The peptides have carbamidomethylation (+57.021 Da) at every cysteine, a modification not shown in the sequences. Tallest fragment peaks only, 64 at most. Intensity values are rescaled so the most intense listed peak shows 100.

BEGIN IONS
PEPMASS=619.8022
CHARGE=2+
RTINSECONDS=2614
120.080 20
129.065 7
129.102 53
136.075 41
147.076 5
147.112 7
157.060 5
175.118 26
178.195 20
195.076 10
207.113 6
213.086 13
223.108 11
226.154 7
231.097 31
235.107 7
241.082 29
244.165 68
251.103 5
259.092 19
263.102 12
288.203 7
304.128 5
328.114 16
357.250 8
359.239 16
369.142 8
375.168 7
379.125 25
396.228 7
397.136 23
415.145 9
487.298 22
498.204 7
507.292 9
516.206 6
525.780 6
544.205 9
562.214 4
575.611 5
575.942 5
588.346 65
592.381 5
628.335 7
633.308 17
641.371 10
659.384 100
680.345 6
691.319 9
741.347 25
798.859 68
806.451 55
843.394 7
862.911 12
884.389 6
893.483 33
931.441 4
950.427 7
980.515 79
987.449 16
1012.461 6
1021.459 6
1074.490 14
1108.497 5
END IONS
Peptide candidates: {"EESSFATQALR": 0.99}
PTMs: none
Calculated monoisotopic mass: 1237.5939 Da
Matched intensity: 48%
Bonds covered: 9 of 10
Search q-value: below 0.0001
Organism: Homo sapiens
Observed mass: 1237.590 Da
Peak assignments: 120.080 imm. F; 175.118 y(1); 207.113 int. SF-CO; 231.097 a(2); 235.107 int. SF; 241.082 b(2)-H2O; 259.092 b(2); 288.203 y(2); 328.114 b(3)-H2O; 359.239 y(3); 415.145 b(4)-H2O; 487.298 y(4); 562.214 b(5)-H2O; 588.346 y(5); 641.371 y(6)-H2O; 659.384 y(6); 806.451 y(7); 893.483 y(8); 980.515 y(9)

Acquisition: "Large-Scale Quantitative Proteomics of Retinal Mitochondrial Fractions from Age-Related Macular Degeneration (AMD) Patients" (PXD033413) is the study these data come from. Organism(s): Homo sapiens. Conditions of this sample: material: retinal pigment epithelium, organelle-enriched fraction; clinical group: early AMD (Minnesota Grading System stage 2). The protease used was trypsin. Spectra were acquired on Orbitrap Fusion Lumos.